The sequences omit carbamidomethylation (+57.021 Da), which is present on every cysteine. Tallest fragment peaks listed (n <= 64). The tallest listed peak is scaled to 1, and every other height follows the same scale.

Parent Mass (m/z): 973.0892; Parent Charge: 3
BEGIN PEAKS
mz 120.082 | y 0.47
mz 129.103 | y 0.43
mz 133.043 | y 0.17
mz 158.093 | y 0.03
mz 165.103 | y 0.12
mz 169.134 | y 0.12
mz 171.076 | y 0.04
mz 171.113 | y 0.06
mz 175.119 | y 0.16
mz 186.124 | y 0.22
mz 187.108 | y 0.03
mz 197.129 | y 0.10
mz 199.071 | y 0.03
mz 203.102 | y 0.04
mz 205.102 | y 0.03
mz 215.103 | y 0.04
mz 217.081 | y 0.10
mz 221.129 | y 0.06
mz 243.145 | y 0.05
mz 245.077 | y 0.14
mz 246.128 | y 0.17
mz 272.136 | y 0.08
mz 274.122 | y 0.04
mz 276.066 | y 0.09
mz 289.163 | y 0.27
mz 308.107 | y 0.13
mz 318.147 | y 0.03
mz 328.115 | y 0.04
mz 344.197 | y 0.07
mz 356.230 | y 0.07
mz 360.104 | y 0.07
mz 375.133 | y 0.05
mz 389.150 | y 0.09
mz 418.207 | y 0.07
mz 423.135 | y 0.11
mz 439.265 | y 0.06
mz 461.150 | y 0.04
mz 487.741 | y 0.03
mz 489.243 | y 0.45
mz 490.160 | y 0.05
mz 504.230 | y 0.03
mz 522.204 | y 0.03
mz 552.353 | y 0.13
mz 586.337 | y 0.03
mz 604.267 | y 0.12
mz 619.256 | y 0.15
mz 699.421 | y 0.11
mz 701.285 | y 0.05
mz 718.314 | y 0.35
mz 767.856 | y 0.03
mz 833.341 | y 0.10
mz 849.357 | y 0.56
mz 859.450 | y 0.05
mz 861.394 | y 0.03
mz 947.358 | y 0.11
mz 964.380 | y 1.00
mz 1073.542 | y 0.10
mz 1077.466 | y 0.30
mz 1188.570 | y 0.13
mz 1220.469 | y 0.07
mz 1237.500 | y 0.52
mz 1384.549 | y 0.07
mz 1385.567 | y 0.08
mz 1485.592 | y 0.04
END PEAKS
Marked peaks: 175.119 (y1 +R) | 289.163 (y2 +N) | 418.207 (y3 +E) | 489.243 (y4 +A) | 604.267 (y5 +D) | 718.314 (y6 +N) | 849.357 (y7 +M) | 964.380 (y8 +D) | 1077.466 (y9 +I) | 1237.500 (y10 +C) | 619.256 (y10^2) | 1384.549 (y11 +F) | 1485.592 (y12 +T) | 171.113 (b2 +LG) | 356.230 (b4 +GK) | 552.353 (b6 +PV) | 699.421 (b7 +F) | 859.450 (b8 +C) | 487.741 (b9^2 +D) | 1073.542 (b10 +V) | 1188.570 (b11 +D) | 158.093 (y1-NH3) | 272.136 (y2-NH3) | 701.285 (y6-NH3) | 947.358 (y8-NH3) | 1220.469 (y10-NH3) | 169.134 (int(PV-CO)) | 186.124 (int(GK)) | 187.108 (int(DV-CO)) | 197.129 (int(PV)) | 199.071 (int(DT-H2O)) | 215.103 (int(DV)) | 217.081 (int(DT)) | 243.145 (int(GGK)) | 245.077 (int(DE)) | 246.128 (int(CI-CO)) | 274.122 (int(CI)) | 276.066 (int(CD)) | 308.107 (int(FC)) | 344.197 (int(PVF)) | 360.104 (int(DED)) | 375.133 (int(CDV)) | 389.150 (int(CID)) | 423.135 (int(FCD)) | 461.150 (int(DEDT)) | 490.160 (int(CDVD)) | 504.230 (int(PVFC)) | 522.204 (int(VFCD)) | 120.082 (Imm-F) | 133.043 (Imm-C(cam))
Ranked matches:
1) LGGKPVFCDVDEDTFCIDMNDAENR 99%
PTMs: only the fixed ones | Elemental formula: C121H185N33O45S3 | Theoretical neutral mass: 2916.2364 Da | Error: +3.2 ppm | Matched intensity: 87% | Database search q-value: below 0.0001 | Neutral mass: 2916.246 Da

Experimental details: Conditions of this sample: material: cell pellet. Proteolysis: trypsin. Mass spectrometer used: Q Exactive.